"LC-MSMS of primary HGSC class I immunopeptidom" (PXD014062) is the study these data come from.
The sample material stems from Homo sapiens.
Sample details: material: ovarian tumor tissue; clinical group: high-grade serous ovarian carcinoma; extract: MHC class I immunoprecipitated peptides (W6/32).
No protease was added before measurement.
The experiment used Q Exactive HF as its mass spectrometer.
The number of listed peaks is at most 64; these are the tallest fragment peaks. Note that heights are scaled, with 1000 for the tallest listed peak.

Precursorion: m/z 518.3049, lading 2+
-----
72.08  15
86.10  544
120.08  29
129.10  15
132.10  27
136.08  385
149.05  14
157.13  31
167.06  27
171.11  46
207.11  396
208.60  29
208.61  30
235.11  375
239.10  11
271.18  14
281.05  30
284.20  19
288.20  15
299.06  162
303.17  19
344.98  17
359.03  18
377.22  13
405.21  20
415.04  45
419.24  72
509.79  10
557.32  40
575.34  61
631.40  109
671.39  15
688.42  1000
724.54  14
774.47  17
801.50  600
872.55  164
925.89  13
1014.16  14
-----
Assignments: 132.10 is y1, 288.20 is y2, 419.24 is y3, 631.40 is y5, 688.42 is y6, 801.50 is y7, 872.55 is y8, 235.11 is b2, 405.21 is b4, 271.18 is y2-17, 671.39 is y6-17, 207.11 is a2, 377.22 is a4, 509.79 is precursor-17^2, 171.11 is internal-IG, 284.20 is internal-IGL, 72.08 is imm(V), 86.10 is imm(L/I), 136.08 is imm(Y)
Likeliest peptide: YAIGLVMRL
Assignment confidence: almost certain, 99%
Modified residues: none
Monoisotopic mass: 1034.5947 Da
Explained intensity: 86%
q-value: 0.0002
Taxon: Homo sapiens
Measured neutral mass: 1034.595 Da
Stretches of unproven order: L5-V6